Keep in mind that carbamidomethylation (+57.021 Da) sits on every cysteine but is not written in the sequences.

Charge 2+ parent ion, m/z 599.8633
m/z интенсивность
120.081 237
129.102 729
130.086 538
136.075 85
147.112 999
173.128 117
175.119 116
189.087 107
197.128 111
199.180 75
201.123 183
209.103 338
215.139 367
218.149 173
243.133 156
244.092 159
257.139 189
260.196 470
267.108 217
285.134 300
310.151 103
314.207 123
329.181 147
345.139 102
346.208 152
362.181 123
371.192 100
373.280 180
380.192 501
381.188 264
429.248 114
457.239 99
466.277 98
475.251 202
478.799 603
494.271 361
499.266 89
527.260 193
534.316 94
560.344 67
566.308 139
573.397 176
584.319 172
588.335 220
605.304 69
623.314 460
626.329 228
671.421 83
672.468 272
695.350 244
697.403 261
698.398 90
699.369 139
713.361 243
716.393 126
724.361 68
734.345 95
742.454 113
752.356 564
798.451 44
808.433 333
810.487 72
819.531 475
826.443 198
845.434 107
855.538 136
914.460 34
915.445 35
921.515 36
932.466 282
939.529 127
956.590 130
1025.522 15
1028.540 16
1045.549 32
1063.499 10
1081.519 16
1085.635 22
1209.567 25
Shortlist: {"LEHFVSILLK": "99%"}
Chemical formula: C58H95N13O14; Error: -0.1 ppm; Share of listed intensity explained: 58%; Cleavages seen: 9 of 9; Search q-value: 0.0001
Fragment annotation: [(147.112, "y1"), (260.196, "y2"), (373.280, "y3"), (573.397, "y5"), (672.468, "y6"), (819.531, "y7"), (956.590, "y8"), (478.799, "y8²⁺"), (1085.635, "y9"), (243.133, "b2"), (380.192, "b3"), (527.260, "b4"), (626.329, "b5"), (713.361, "b6"), (826.443, "b7"), (939.529, "b8"), (129.102, "y1-H2O"), (130.086, "y1-NH3"), (534.316, "y9-H2O²⁺"), (362.181, "b3-H2O"), (695.350, "b6-H2O"), (808.433, "b7-H2O"), (921.515, "b8-H2O"), (215.139, "a2"), (499.266, "a4"), (798.451, "a7"), (173.128, "int SI-CO"), (201.123, "int SI"), (257.139, "int HF-CO"), (267.108, "int EH"), (285.134, "int HF"), (314.207, "int SIL"), (120.081, "immonium F")]
Likely interfering peptide: DAGVIAGLNVLR (2+), giving y1 175.119, b3 244.092, y6 671.421, y7 742.454, y8 855.538

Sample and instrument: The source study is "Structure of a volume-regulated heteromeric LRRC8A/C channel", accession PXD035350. Species listed for the study: Homo sapiens and Mus musculus. Protein digestion was performed with trypsin. What were the spectra measured on? Orbitrap Exploris 480.